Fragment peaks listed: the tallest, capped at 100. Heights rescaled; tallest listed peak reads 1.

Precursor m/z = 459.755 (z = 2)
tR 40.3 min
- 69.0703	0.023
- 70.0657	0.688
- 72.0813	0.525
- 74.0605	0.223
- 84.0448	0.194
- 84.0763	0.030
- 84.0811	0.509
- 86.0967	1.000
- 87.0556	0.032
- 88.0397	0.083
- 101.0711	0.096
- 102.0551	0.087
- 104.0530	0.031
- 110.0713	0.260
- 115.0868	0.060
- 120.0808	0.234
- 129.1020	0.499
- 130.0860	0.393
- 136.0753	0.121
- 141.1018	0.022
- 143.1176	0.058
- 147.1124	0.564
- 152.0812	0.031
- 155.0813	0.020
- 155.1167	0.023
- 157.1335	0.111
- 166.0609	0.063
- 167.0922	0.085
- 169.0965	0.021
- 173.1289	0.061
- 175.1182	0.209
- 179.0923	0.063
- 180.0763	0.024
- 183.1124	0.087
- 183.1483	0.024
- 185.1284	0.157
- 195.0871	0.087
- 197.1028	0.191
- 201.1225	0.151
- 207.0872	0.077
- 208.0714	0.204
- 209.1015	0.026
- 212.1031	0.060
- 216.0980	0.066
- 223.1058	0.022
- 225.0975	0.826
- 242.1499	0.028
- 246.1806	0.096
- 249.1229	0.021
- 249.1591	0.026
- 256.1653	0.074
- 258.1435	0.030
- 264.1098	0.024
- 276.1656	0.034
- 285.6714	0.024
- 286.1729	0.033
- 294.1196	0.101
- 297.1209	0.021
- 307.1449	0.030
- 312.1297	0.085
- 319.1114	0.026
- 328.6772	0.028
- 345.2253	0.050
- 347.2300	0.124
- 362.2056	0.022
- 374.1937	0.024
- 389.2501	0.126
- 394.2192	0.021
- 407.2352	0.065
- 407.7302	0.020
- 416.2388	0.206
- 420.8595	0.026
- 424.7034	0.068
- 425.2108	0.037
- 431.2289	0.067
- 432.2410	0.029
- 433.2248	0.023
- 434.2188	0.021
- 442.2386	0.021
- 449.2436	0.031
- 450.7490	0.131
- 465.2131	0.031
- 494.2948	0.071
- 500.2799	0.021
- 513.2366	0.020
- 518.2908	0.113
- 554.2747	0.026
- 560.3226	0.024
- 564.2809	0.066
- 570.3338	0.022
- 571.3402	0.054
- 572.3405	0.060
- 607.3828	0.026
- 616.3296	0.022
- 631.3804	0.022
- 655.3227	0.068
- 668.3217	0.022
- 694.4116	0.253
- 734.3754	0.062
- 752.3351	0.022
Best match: SHSIFTVK
Match probability: 0.99
Formula: C42H67N11O12; Calculated monoisotopic mass: 917.4971 Da; Backbone bonds with an ion: 7 of 7; Source protein: Kinesin-like protein KIF20B (KIF20B, Q96Q89); Protein positions: 351-358; Precursor neutral mass: 917.495 Da
Identified fragments: 86.0967 is imm(L/I), 225.0975 is b2+, 147.1124 is y1+, 72.0813 is imm(V), 84.0811 is imm(K-NH3), 129.1020 is y1-H2O+, 130.0860 is y1-NH3+, 110.0713 is imm(H), 694.4116 is y6+, 120.0808 is imm(F), 74.0605 is imm(T), 416.2388 is y7++, 197.1028 is a2+, 201.1225 is int SI, 450.7490 is parent-H2O++, 347.2300 is y3+, 294.1196 is b3-H2O+, 246.1806 is y2+, 183.1124 is int SI-H2O, 312.1297 is b3+, 207.0872 is b2-H2O+, 494.2948 is y4+, 655.3227 is b6-H2O+, 407.2352 is y7-H2O++, 173.1289 is int SI-CO, 425.2108 is b4+, 554.2747 is b5-H2O+, 607.3828 is y5+, 362.2056 is int IFT, 249.1229 is int FT, 407.7302 is y7-NH3++

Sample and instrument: The specimen is from Homo sapiens. Sample details: strain: K562; treatment: none (nuclear proteome); extract: nuclear extract, FASP digest; method: label-free, SAX fractionation; fraction: SAX pH 11. Digested with trypsin. How were the ions fragmented? By HCD.